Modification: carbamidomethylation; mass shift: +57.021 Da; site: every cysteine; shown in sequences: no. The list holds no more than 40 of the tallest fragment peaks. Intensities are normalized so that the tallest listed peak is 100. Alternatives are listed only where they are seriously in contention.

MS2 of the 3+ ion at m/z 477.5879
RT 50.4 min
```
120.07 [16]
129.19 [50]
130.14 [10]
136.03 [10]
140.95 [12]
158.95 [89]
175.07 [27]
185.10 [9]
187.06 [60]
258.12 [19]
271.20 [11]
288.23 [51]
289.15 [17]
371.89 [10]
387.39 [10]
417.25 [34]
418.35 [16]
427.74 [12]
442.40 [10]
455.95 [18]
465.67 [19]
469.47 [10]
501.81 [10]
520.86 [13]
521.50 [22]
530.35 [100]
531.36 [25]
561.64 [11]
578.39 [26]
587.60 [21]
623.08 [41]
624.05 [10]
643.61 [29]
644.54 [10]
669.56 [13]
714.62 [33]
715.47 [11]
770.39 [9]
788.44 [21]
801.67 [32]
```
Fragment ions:
y_1 175.07
y_2 288.23
y_3 417.25
y_4 530.35
y_5 643.61
y_6 714.62
y_7 801.67
y_8++ 465.67
y_10++ 587.60
y_11++ 623.08
b_2 187.06
b_3 258.12
b_8 788.44
y_2-NH3 271.20
b_8-H2O 770.39
b_9-H2O++ 442.40
a_2 158.95
y_4 13C 531.36
y_5 13C 644.54
y_6 13C 715.47
Candidate: DAADEKSAILEIR (prob. 99%)
Modified residues: none; Chemical formula: C60H103N17O23; Monoisotopic mass: 1429.7413 Da; Share of listed intensity explained: 68%; Bonds covered: 10 of 12; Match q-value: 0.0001; From protein: Peptide chain release factor 1 (prfA, A9W1A4); Residues: 106-118; Organism: Methylorubrum extorquens; Order taken from the database: D1-A2, D4-E5

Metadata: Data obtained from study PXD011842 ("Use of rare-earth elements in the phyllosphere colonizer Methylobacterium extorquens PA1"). The origin of the sample is Methylorubrum extorquens PA1. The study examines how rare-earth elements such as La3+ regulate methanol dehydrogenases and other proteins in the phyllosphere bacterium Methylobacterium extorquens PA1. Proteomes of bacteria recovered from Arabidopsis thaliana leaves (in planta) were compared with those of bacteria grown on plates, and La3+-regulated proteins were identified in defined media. Experimental condition: strain: PA1; material: bacterial cells. Proteins were proteolysed with trypsin. For these measurements the instrument was Orbitrap Fusion and fragmentation was done by HCD. Fragment m/z values are accurate only to about 0.5.